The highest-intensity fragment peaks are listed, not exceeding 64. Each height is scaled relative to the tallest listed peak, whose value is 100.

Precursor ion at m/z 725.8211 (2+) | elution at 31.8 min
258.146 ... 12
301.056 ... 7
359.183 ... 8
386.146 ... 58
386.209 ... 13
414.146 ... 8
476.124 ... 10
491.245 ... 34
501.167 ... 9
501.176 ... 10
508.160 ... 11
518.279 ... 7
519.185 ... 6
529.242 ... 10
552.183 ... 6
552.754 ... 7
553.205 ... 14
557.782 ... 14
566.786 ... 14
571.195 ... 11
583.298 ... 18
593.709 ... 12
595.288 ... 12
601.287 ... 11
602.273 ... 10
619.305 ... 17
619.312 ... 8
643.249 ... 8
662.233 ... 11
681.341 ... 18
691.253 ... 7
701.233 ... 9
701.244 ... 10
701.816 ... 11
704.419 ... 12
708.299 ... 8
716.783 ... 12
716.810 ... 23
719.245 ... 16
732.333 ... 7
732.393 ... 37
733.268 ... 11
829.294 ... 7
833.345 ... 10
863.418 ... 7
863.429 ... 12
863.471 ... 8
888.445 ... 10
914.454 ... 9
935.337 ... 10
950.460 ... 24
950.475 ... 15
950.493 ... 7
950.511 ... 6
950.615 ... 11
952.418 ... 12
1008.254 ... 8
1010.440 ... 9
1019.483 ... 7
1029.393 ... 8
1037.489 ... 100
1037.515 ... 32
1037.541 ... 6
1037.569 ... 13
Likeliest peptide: Y[Phospho]GISSMIQSQEK (99%)
Modifications: phosphorylation on Y1
Elemental formula: C58H96N15O24PS
Monoisotopic mass: 1449.6211 Da
Precursor mass error: +4.5 ppm
Backbone bonds with an ion: 7 of 11
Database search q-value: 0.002
From protein: Aspartate--tRNA ligase, cytoplasmic (DARS1, P14868)
Position in protein: 29-40
Protein's organism: Homo sapiens
Neutral mass: 1449.628 Da
Order taken from the database: Y1-G2, S9-K12
Interpreted peaks: y2-H2O 258.146, b2 301.056, a3 386.146, y3-H2O 386.209, b3 414.146, y4 491.245, b4 501.176, y10-H2O++ 566.786, y11-H2O++ 595.288, y5-H2O 601.287, y5-NH3 602.273, y5 619.305, a6 691.253, b6-H2O 701.233, precursor-H2O++ 716.810, b6 719.245, y6 732.393, y7 863.429, y8 950.460, y9-H2O 1019.483, b9-H2O 1029.393, y9 1037.489

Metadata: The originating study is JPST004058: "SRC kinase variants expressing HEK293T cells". Species of origin: Homo sapiens. Sample details: strain: HEK293T; material: cell lysate; extract: TiO2 phosphopeptide enrichment. Protein digestion was performed with trypsin.